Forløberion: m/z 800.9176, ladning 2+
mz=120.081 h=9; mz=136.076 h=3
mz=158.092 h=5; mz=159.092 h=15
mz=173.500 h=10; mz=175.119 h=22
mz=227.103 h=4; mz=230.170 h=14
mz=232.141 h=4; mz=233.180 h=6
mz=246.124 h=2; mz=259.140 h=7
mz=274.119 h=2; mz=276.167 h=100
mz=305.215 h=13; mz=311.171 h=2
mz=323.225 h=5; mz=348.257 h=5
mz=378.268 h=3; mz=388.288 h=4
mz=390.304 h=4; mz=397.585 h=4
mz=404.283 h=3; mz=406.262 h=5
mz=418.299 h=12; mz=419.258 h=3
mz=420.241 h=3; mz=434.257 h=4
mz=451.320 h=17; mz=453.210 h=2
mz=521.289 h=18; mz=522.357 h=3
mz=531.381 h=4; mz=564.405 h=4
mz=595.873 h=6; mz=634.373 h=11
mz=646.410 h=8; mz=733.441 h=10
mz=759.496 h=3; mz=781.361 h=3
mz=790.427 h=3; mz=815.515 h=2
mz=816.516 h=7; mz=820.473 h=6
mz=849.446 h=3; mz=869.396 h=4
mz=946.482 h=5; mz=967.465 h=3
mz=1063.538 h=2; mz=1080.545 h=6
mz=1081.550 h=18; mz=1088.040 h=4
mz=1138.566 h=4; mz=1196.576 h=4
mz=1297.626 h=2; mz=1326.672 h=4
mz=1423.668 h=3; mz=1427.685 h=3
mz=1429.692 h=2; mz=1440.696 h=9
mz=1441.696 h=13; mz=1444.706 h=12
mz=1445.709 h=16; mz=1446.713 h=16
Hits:
1) [TMTpro]-TDIVSWFGDTR (99%)
Elemental formula: C66[13C]7H110N16[15N]2O22 | Monoisotopic mass: 1599.8218 Da | Error: -0.7 ppm | Backbone bonds with an ion: 7 of 10 | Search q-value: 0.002 | Protein's organism: Rattus norvegicus | Residues the ladder does not order: W6-D9
Peak identities: 175.119 = y1 +R; 276.167 = y2 +T; 781.361 = y6; 967.465 = y8 +VS; 1080.545 = y9 +I; 406.262 = b1 +[TMTpro]-T; 521.289 = b2 +D; 634.373 = b3 +I; 733.441 = b4 +V; 820.473 = b5 +S; 158.092 = y1-NH3; 259.140 = y2-NH3; 378.268 = a1; 246.124 = int. SW-CO; 274.119 = int. SW; 120.081 = imm. F; 159.092 = imm. W; 305.215 = tag ion

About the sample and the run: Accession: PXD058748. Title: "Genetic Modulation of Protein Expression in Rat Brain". Sample source (organism): Rattus norvegicus. The sample: material: whole brain. Digestion of the proteins employed trypsin. Recorded with HCD fragmentation (instrument: Orbitrap Fusion).